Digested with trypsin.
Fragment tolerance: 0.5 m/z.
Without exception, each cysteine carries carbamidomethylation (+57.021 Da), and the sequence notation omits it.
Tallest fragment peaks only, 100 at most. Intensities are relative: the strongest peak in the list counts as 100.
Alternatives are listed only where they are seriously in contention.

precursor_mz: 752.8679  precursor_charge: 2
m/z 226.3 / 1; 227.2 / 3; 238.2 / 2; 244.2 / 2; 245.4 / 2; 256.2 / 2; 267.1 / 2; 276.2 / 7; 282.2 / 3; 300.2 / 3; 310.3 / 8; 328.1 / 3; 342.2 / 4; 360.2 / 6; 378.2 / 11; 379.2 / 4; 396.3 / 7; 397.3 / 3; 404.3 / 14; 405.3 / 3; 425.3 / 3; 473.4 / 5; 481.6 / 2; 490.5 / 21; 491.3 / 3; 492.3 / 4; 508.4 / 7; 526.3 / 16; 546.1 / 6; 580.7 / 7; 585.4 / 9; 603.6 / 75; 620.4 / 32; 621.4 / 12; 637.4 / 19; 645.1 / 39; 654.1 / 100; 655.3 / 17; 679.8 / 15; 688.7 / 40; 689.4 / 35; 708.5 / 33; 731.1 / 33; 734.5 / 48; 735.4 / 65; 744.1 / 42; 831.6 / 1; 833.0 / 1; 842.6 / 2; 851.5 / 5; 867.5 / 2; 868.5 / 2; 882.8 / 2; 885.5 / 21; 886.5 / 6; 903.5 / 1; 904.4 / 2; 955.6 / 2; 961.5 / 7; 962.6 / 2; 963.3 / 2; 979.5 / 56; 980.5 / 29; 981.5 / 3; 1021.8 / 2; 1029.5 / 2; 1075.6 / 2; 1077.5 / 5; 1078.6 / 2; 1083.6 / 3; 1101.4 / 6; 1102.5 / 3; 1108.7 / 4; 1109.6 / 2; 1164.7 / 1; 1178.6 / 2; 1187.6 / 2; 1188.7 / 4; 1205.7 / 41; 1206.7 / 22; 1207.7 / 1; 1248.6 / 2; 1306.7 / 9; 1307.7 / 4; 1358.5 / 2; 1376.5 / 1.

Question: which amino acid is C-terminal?
Lysine, symbol K.

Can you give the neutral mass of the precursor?
It is 1503.721 Da, since (m/z − 1.00728) × 2 gives that value.

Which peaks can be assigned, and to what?
282.2 = b_3-H2O | 300.2 = b_3 | 397.3 = b_4 | 404.3 = y_3 | 405.3 = y_3 iso1 | 490.5 = y_8²⁺ | 508.4 = b_5-H2O | 526.3 = b_5 | 603.6 = y_10²⁺ | 620.4 = y_5 | 621.4 = y_5 iso1 | 654.1 = y_11²⁺ | 679.8 = b_12²⁺ | 735.4 = y_6 | 744.1 = prec-H2O²⁺ | 885.5 = b_8 | 886.5 = b_8 iso1 | 961.5 = y_8-H2O | 979.5 = y_8 | 980.5 = y_8 iso1 | 1083.6 = b_10-H2O | 1101.4 = b_10 | 1102.5 = b_10 iso1 | 1108.7 = y_9 | 1109.6 = y_9 iso1 | 1187.6 = y_10-H2O | 1205.7 = y_10 | 1206.7 = y_10 iso1 | 1306.7 = y_11 | 1307.7 = y_11 iso1

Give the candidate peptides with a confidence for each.
TPTPEPFDSETRK
Confidence in the match: 99%

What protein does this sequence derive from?
Nuclear receptor-binding protein 2 (NRBP2, Q9NSY0), residues 409 to 421.

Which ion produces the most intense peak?
m/z 654.1 is due to y_11²⁺, that is, the last 11 residues (TPEPFDSETRK), charge 2+.

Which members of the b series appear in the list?
b3, b4, b5, b8, b10 and b12.

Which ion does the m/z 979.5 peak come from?
You are looking at y_8 at m/z 979.5, which corresponds to the last 8 residues (PFDSETRK), charge 1+.